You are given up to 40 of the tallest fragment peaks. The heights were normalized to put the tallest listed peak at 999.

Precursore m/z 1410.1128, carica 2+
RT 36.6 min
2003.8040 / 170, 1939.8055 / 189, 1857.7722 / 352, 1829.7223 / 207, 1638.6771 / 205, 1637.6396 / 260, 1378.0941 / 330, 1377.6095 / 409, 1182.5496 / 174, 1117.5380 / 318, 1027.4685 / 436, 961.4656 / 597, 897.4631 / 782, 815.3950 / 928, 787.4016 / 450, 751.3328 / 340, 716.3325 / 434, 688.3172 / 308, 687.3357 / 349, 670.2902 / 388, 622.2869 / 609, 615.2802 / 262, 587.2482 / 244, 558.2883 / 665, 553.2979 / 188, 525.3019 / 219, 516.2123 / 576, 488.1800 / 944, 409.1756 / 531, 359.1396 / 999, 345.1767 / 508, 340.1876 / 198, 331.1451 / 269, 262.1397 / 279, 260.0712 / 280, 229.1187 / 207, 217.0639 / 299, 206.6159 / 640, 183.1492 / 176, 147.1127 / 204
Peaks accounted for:
  147.1127 y1
  262.1397 y2
  345.1767 y3-CH4SO
  409.1756 y3
  558.2883 y6-CH4SO
  622.2869 y6
  687.3357 y7-CH4SO
  751.3328 y7
  897.4631 y9-CH4SO
  961.4656 y9
  1638.6771 b15
Match: MSAVEVTVPDTYDDDGYPIEGGVM[+15.9949]DK (0.90)
Modified residues: oxidation on M24
Molecular formula: C120H183N27O47S2
Calculated monoisotopic mass: 2818.2201 Da
Error: -3.2 ppm
Intensity explained: 32%
Bond coverage: 7 of 25
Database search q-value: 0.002
Neutral mass: 2818.211 Da
Stretches of unproven order: M1-D15, G16-Y17, P18-I19, G21-V23

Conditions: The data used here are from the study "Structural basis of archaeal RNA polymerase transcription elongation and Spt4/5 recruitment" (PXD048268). Sample from Pyrococcus furiosus. Conditions of this sample: material: His-tag affinity eluate from cell lysate; genotype: His-tagged rpoD (RNA polymerase subunit D); treatment: pulldown bait: His-tagged RNA polymerase; time: 12 hours growth; medium: half-strength SME with yeast extract, peptone, pyruvate; setting: 95 °C, anaerobic. The protease used was trypsin. Tandem mass spectra were obtained on Q Exactive HF.